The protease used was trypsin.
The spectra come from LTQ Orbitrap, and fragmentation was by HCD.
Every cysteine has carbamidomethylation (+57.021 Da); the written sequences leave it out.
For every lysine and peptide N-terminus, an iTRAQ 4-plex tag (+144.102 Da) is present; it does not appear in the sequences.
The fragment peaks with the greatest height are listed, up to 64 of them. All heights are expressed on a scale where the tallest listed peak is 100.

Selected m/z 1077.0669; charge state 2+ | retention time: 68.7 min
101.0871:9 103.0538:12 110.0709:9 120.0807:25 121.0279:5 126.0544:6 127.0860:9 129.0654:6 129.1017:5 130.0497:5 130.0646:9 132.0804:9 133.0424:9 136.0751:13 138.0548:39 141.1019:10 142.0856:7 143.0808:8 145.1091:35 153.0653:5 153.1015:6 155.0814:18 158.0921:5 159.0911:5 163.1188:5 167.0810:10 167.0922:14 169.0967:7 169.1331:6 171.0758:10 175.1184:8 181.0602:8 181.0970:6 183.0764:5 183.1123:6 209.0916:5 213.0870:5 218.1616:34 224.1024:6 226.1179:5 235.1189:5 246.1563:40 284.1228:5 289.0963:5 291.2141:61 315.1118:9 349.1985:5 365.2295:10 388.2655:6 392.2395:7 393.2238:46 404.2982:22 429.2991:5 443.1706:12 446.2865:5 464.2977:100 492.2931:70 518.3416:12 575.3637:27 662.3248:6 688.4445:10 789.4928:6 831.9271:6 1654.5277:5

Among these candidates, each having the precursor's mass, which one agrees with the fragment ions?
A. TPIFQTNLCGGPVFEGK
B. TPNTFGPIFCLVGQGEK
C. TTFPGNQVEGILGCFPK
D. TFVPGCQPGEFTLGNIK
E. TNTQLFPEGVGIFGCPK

Option: D; peptide: TFVPGCQPGEFTLGNIK.

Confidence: 99%
Marked peaks: 291.2141: y1, 404.2982: y2, 518.3416: y3, 575.3637: y4, 688.4445: y5, 789.4928: y6, 246.1563: b1, 393.2238: b2, 492.2931: b3, 218.1616: a1, 365.2295: a2, 464.2977: a3, 127.0860: internal PG-CO, 155.0814: internal PG, 226.1179: internal QP, 284.1228: internal PGE, 289.0963: internal CQ, 315.1118: internal PGC, 443.1706: internal PGCQ, 120.0807: F immonium, 133.0424: C(cam) immonium, 145.1091: whole tag